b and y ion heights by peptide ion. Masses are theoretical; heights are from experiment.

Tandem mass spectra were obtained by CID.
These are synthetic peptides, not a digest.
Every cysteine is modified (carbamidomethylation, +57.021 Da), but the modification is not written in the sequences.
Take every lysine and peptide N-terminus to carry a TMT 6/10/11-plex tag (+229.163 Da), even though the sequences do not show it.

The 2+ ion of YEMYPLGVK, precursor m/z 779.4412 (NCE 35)
<peaks>
742.50|100 (y5)
816.38|70 (b4)
653.32|44 (b3)
522.28|38 (b2)
905.57|32 (y6)
1036.61|31 (y7)
376.28|29 (y1)
1182.61|24 (b8)
532.37|23 (y3)
1165.65|18 (y8)
1026.52|16 (b6)
1083.54|13 (b7)
393.23|12 (b1)
645.45|7 (y4)
475.34|6 (y2)
913.43|6 (b5)
</peaks>

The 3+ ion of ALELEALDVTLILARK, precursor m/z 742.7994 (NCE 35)
<peaks>
571.89|100 (y8++)
963.60|44 (y15++)
785.46|36 (b5)
1084.61|31 (b8)
543.33|29 (b3)
907.05|29 (y14++)
721.47|28 (y11++)
842.53|24 (y13++)
856.50|22 (b6)
376.28|18 (y1)
785.99|17 (y12++)
926.06|15 (b15++)
301.21|13 (b1)
656.42|13 (b4)
716.50|13 (y4)
685.95|11 (y10++)
414.29|10 (b2)
829.58|10 (y5)
1043.71|10 (y7)
969.58|9 (b7)
629.41|8 (y9++)
603.41|7 (y3)
942.67|6 (y6)
1257.81|6 (y9)
522.36|5 (y7++)
415.29|4 (y5++)
471.84|4 (y6++)
1183.68|4 (b9)
532.38|3 (y2)
1142.78|3 (y8)
302.21|2 (y3++)
358.75|2 (y4++)
1284.72|2 (b10)
1370.89|2 (y10)
1441.93|2 (y11)
1510.89|2 (b12)
1570.97|2 (y12)
</peaks>

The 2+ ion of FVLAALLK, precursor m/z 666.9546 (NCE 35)
<peaks>
857.60|100 (y6)
476.31|77 (b2)
589.39|61 (b3)
744.52|57 (y5)
377.24|49 (b1)
376.28|38 (y1)
956.67|38 (y7)
489.36|34 (y2)
660.43|32 (b4)
957.63|32 (b7)
731.47|29 (b5)
844.55|28 (b6)
602.44|26 (y3)
673.48|19 (y4)
</peaks>